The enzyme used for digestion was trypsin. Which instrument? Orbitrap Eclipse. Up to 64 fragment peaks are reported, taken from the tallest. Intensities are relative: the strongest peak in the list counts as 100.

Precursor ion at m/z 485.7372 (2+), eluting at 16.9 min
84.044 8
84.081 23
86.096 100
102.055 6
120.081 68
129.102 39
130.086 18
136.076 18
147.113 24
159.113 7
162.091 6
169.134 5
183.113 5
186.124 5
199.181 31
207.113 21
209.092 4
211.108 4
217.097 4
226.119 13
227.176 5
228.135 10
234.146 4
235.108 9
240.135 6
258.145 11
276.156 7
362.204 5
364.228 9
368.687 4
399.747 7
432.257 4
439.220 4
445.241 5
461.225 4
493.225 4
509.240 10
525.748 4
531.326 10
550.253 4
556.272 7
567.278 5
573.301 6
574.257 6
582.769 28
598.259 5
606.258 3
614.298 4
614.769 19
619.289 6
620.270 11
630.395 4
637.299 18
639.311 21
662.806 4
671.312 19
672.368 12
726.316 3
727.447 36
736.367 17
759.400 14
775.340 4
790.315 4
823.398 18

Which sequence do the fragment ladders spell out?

Neutral precursor mass: 969.460 Da, from m/z 485.7372 at charge 2+.

The y ladder begins at 19.018 (water plus a proton) and is read from the C-terminus:
y1 147.113: +128.095 = K
y3 362.204: +215.091 = a gap that could be N + T, or Q + S
y4 509.240: +147.036 = M(+15.99)
y5 637.299: +128.059 = Q
y6 736.367: +99.068 = V
y7 823.398: +87.031 = S
Intact peptide (MH+) less the final y ion: 147.07 = F

Reading, N- to C-terminus: FSVQM[+15.9949][gap 215.091]K (unresolved stretches are given as masses).

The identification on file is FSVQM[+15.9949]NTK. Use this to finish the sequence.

- NT: calculated 215.091, observed 215.091
Its calculated mass is 969.459 Da, and the precursor gives 969.460.

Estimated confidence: 99%
Marked peaks: [(84.04, "immonium Q-NH3"), (84.08, "immonium K-NH3"), (120.08, "immonium F"), (129.10, "y1-H2O+"), (130.09, "y1-NH3+"), (147.11, "y1+"), (207.11, "a2+"), (217.10, "b2-H2O+"), (235.11, "b2+"), (362.20, "y3+"), (368.69, "y6++"), (445.24, "y4-CH4SO+"), (509.24, "y4+"), (573.30, "y5-CH4SO+"), (619.29, "y5-H2O+"), (620.27, "y5-NH3+"), (637.30, "y5+"), (672.37, "y6-CH4SO+"), (736.37, "y6+"), (759.40, "y7-CH4SO+"), (823.40, "y7+")]